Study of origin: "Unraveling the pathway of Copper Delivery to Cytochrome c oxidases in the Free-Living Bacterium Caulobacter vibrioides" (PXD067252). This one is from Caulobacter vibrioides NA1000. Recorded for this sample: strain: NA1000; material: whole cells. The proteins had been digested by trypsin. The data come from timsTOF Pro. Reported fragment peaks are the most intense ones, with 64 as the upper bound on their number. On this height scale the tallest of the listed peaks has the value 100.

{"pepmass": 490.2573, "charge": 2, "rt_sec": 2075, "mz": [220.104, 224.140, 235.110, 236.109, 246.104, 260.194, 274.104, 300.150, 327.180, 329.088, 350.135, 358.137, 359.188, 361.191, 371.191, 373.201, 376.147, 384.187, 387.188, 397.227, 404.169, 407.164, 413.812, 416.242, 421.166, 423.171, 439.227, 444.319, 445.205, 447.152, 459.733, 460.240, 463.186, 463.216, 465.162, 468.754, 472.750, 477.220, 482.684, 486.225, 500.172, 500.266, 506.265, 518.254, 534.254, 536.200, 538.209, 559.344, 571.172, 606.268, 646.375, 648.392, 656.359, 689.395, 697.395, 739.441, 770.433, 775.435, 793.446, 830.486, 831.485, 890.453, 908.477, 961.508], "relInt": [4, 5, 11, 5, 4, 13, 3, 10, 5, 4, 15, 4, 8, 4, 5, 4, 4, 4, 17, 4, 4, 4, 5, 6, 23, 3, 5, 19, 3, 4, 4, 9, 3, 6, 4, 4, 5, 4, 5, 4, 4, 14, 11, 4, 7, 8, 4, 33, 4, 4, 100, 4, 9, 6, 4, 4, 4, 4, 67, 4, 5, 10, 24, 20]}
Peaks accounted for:
y2 +LK: 260.194
y4 +AI: 444.319
y5 +D: 559.344
y6 +S: 646.375
y7 +F: 793.446
y7++: 397.227
y8 +D: 908.477
b4: 421.166
b5 +D: 536.200
y7-H2O: 775.435
y8-H2O: 890.453
internal-FS: 235.110
internal-SDA: 274.104
internal-DFS: 350.135
internal-SDAI: 387.188
internal-DFSD: 465.162
Putative peptide: ADFSDAILK [99%]
Error: -2.2 ppm
Explained intensity: 58%
Cleavages seen: 6 of 8
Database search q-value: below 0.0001
Protein match: Pentapeptide repeat protein (CCNA_02343, A0A0H3C8U2)
Residues: 170-178
Order not shown by the fragments: A6-I7, L8-K9